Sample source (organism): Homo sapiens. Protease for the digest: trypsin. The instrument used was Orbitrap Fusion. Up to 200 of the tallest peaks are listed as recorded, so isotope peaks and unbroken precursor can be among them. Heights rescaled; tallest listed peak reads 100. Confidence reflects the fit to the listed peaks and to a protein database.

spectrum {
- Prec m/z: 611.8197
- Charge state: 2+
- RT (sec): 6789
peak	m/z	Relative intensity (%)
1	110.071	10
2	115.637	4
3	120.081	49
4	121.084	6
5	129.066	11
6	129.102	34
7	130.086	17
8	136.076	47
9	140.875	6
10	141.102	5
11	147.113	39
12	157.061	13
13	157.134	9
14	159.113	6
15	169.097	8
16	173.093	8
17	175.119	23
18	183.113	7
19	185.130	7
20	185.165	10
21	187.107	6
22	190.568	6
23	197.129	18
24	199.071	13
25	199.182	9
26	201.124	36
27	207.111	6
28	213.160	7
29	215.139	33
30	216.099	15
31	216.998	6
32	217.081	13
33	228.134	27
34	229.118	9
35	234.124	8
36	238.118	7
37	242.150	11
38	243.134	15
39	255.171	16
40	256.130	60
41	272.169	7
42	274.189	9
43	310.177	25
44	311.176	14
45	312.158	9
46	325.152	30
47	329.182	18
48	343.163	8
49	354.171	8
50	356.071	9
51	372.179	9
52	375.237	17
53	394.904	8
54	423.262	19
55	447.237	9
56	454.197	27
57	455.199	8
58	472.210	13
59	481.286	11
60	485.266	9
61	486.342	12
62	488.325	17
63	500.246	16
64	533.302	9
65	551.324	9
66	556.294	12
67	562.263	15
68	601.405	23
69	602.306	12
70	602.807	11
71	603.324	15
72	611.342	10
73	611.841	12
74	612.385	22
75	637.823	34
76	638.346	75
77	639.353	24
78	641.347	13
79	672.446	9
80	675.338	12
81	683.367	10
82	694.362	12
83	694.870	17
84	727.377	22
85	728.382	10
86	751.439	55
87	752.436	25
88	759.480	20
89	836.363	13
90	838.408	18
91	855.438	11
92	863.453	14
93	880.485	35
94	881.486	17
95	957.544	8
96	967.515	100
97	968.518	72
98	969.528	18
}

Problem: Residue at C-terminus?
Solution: K = lysine.

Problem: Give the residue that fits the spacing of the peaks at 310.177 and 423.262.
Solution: That is a gap of 113.085, so it matches leucine or isoleucine (L/I) (residue mass 113.084).

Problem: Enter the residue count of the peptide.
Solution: 10 residues long.

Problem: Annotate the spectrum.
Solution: 147.113 -> y1 | 310.177 -> y2 | 423.262 -> y3 | 551.324 -> y4 | 638.346 -> y5 | 751.439 -> y6 | 880.485 -> y7 | 967.515 -> y8 | 157.061 -> b1 | 256.130 -> b2 | 343.163 -> b3 | 472.210 -> b4 | 129.102 -> y1-H2O | 130.086 -> y1-NH3 | 863.453 -> y7-NH3 | 238.118 -> b2-H2O | 325.152 -> b3-H2O | 454.197 -> b4-H2O | 129.066 -> a1 | 228.134 -> a2 | 159.113 -> int VS-CO | 169.097 -> int VS-H2O | 183.113 -> int LS-H2O | 187.107 -> int VS | 199.071 -> int SE-H2O | 201.124 -> int LS | 215.139 -> int EL-CO | 216.099 -> int SQ | 217.081 -> int SE | 242.150 -> int QL | 243.134 -> int EL | 329.182 -> int LSQ | 136.076 -> Imm-Y | 455.199 -> b4-H2O isotope | 639.353 -> y5 isotope | 752.436 -> y6 isotope | 881.486 -> y7 isotope | 968.518 -> y8 isotope | 969.528 -> y8 2nd isotope

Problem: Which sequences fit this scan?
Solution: [+27.9949]-QVSELSQLYK
Estimated confidence: strong, 90%
Other possibilities: none

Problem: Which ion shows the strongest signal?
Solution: m/z 967.515 is due to y8, that is, the last 8 residues (SELSQLYK), charge 1+.